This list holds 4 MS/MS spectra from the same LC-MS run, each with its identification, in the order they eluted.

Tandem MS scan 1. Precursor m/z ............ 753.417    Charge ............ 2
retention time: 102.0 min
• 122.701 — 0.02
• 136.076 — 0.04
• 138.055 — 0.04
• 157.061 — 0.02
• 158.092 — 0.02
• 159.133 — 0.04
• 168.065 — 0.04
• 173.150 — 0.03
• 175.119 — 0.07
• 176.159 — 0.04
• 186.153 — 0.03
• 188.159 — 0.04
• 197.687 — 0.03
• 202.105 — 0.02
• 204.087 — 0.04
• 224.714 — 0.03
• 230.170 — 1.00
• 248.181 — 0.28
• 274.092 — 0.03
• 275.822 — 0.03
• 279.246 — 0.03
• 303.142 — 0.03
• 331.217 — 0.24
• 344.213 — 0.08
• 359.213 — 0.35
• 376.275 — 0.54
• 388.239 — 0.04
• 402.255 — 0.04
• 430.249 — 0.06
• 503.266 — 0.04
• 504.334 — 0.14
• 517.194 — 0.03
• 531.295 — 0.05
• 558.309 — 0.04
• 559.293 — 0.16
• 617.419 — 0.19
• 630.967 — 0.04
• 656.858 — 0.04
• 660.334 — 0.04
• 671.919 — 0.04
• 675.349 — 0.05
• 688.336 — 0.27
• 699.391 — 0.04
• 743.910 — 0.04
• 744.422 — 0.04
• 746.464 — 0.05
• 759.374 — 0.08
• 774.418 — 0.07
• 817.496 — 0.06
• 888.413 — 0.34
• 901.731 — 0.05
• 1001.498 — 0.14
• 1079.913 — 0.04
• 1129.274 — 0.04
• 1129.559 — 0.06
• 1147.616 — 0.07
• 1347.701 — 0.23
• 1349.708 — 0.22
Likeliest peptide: [TMT6plex]-EAEEAELQK[TMT6plex] picked at isotope +1
Probability correct: 99%
PTMs: a TMT 6/10/11-plex tag on the N-terminus and a TMT 6/10/11-plex tag on K9
Chemical formula: C59[13C]8H111N13[15N]2O23
Taxon: Homo sapiens
Annotation:
- y1+, 376.28
- y2+, 504.33
- y3+, 617.42
- y4+, 746.46
- y5+, 817.50
- b1+, 359.21
- b2+, 430.25
- b3+, 559.29
- b4+, 688.34
- b5+, 759.37
- b6+, 888.41
- b7+, 1001.50
- b8+, 1129.56
- a1+, 331.22
- a2+, 402.26
- a3+, 531.30
- p-H2O++, 743.91
- tag ion, 230.17

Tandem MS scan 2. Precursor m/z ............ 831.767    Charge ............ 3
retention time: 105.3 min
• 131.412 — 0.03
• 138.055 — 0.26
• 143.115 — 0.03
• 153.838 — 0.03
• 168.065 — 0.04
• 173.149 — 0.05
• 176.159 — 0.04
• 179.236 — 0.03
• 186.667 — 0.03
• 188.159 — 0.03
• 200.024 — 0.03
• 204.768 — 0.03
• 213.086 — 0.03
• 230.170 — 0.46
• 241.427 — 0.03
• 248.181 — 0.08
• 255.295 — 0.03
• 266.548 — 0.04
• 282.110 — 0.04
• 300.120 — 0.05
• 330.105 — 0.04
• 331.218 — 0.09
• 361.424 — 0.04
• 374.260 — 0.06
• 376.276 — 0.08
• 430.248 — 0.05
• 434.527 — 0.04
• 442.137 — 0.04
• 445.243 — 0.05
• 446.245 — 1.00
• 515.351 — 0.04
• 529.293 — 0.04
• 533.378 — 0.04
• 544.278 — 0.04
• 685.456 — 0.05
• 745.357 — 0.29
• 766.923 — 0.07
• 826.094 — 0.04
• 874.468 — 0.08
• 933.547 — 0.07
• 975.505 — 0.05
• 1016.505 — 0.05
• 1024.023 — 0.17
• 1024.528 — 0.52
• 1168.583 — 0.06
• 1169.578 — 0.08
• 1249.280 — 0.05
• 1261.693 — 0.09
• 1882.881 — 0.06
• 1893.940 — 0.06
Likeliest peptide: [TMT6plex]-TDPSDSQTGLAEQC[Carbamidomethyl]AGIRK[TMT6plex] picked at isotope +1
Probability correct: 90%
PTMs: a TMT 6/10/11-plex tag on the N-terminus, carbamidomethylation on C14 and a TMT 6/10/11-plex tag on K19
Chemical formula: C97[13C]8H176N28[15N]2O37S
Taxon: Homo sapiens
Annotation:
- y1+, 376.28
- y6+, 933.55
- y9+, 1261.69
- y12++, 766.92
- y14++, 874.47
- y16++, 975.51
- y17++, 1024.02
- b1+, 331.22
- b2+, 446.25
- b5+, 745.36
- y2-NH3+, 515.35
- y4-NH3+, 685.46
- int DP, 213.09
- int DPS-H2O, 282.11
- int DPS, 300.12
- tag ion, 230.17
- y17++ iso1, 1024.53

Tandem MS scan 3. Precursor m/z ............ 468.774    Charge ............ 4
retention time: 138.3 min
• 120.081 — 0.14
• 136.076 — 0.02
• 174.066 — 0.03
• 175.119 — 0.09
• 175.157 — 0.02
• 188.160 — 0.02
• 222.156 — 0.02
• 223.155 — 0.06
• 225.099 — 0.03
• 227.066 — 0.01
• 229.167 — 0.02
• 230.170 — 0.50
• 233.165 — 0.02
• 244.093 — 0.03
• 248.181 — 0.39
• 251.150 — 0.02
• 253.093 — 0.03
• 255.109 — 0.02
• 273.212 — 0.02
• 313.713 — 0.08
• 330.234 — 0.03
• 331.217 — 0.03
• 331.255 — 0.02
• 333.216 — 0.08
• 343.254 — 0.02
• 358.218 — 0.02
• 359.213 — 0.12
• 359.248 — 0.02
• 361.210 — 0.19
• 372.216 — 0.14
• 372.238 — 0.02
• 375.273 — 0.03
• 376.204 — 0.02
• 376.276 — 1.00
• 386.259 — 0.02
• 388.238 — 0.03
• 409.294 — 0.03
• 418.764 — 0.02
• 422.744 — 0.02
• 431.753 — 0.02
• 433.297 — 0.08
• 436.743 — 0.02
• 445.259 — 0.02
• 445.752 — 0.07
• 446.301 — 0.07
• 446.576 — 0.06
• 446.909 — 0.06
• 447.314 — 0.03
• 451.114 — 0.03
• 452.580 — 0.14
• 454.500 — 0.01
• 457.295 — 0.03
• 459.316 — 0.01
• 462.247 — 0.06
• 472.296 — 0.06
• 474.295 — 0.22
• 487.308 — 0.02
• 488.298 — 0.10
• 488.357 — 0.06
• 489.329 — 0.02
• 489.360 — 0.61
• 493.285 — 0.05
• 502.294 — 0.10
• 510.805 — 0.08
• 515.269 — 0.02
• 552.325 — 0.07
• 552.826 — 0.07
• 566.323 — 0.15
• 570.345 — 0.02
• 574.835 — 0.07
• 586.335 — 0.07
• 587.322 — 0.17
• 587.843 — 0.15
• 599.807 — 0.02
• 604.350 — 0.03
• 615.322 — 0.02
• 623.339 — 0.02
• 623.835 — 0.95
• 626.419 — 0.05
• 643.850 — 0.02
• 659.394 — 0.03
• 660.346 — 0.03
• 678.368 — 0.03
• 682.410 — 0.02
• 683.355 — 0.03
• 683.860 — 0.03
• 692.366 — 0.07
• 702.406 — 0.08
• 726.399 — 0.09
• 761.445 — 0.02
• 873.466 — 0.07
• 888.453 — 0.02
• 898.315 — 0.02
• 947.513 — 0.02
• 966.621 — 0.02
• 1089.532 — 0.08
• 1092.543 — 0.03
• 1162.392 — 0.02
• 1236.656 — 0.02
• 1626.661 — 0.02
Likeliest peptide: [TMT6plex]-ELDRFIQDHLK[TMT6plex]
Probability correct: 99%
PTMs: a TMT 6/10/11-plex tag on the N-terminus and a TMT 6/10/11-plex tag on K11
Chemical formula: C79[13C]8H140N20[15N]2O23
Taxon: Homo sapiens
Annotation:
- y1+, 376.28
- y2+, 489.36
- y3+, 626.42
- y3++, 313.71
- b1+, 359.21
- b2+, 472.30
- b3+, 587.32
- b4++, 372.22
- b5++, 445.75
- b6++, 502.29
- b7++, 566.32
- b8++, 623.84
- b9++, 692.37
- y1-NH3+, 359.25
- b4-NH3+, 726.40
- b5-NH3+, 873.47
- b5-H2O++, 436.74
- b6-H2O++, 493.29
- b8-NH3++, 615.32
- b9-H2O++, 683.36
- a1+, 331.22
- int HL-CO, 223.16
- int DH-CO, 225.10
- int QD, 244.09
- int HL, 251.15
- int DH, 253.09
- Imm-F, 120.08
- tag ion, 230.17
- b9-H2O++ iso1, 683.86

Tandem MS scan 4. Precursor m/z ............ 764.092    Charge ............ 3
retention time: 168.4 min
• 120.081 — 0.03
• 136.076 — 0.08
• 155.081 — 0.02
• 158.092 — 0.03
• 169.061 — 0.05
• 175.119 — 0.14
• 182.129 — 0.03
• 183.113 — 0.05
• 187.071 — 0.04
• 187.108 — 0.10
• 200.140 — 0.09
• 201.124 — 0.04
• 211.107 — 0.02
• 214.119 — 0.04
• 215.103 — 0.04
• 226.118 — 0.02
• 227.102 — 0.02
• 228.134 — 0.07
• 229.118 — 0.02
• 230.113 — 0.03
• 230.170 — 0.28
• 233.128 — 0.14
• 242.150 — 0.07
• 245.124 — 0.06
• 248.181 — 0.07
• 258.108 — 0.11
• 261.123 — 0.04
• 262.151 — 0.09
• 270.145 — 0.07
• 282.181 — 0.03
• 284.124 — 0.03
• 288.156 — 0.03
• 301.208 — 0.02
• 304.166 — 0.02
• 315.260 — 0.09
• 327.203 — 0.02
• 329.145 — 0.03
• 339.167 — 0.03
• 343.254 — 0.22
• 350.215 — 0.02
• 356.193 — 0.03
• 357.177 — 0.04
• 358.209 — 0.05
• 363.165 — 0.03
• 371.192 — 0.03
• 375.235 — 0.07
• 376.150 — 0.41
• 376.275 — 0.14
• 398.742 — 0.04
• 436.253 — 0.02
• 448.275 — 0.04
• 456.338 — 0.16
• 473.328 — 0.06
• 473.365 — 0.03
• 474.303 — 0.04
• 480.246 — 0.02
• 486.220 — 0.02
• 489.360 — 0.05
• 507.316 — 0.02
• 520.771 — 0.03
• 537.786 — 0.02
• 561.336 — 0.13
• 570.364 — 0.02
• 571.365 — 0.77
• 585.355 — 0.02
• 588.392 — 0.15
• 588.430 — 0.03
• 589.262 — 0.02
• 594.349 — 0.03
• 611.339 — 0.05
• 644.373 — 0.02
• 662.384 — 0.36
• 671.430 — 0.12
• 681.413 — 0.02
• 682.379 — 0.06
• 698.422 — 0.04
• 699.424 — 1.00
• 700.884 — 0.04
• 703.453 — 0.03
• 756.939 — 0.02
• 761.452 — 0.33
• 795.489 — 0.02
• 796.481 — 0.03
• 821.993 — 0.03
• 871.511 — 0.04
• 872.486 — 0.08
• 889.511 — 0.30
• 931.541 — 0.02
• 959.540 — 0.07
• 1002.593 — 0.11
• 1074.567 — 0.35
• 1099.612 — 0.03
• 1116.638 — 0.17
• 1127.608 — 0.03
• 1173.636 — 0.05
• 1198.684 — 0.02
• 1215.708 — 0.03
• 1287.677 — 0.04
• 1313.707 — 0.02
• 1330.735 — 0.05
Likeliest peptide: [TMT6plex]-ILDQPYDVNLQVTSVLSR picked at isotope +1
Probability correct: 99%
PTMs: a TMT 6/10/11-plex tag on the N-terminus
Chemical formula: C99[13C]4H170N25[15N]O32
Taxon: Homo sapiens
Annotation:
- y1+, 175.12
- y2+, 262.15
- y3+, 375.24
- y4+, 474.30
- y5+, 561.34
- y6+, 662.38
- y7+, 761.45
- y8+, 889.51
- y9+, 1002.59
- y10+, 1116.64
- y11+, 1215.71
- y12+, 1330.74
- b1+, 343.25
- b2+, 456.34
- b3+, 571.37
- b4+, 699.42
- b5+, 796.48
- b6+, 959.54
- b7+, 1074.57
- b8+, 1173.64
- b9+, 1287.68
- y1-NH3+, 158.09
- y2-NH3+, 245.12
- y3-NH3+, 358.21
- y6-H2O+, 644.37
- y8-NH3+, 872.49
- y8-H2O++, 436.25
- y10-NH3+, 1099.61
- y11-NH3+, 1198.68
- y12-NH3+, 1313.71
- b4-H2O+, 681.41
- a1+, 315.26
- a4+, 671.43
- a6+, 931.54
- int VT-H2O, 183.11
- int SV, 187.11
- int NL-CO, 200.14
- int VT, 201.12
- int VN, 214.12
- int DV, 215.10
- int QP, 226.12
- int NL, 228.13
- int LD, 229.12
- int PY-CO, 233.13
- int LQ, 242.15
- int PY, 261.12
- int VTS-H2O, 270.15
- int VTS, 288.16
- int VNL, 327.20
- int DVN, 329.15
- int NLQ, 356.19
- int LDQ, 357.18
- int PYD, 376.15
- int PYDVN, 589.26
- Imm-Y, 136.08
- tag ion, 230.17

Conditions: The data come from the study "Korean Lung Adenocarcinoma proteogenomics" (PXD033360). The sample material stems from Homo sapiens. Conditions of this sample: material: lung tissue; clinical group: never-smoker lung adenocarcinoma without EGFR or ALK alteration; extract: tryptic peptides, high-pH reversed-phase fraction, global proteome; fraction: 3. Cleaved with trypsin. Which instrument and fragmentation? Q Exactive and HCD.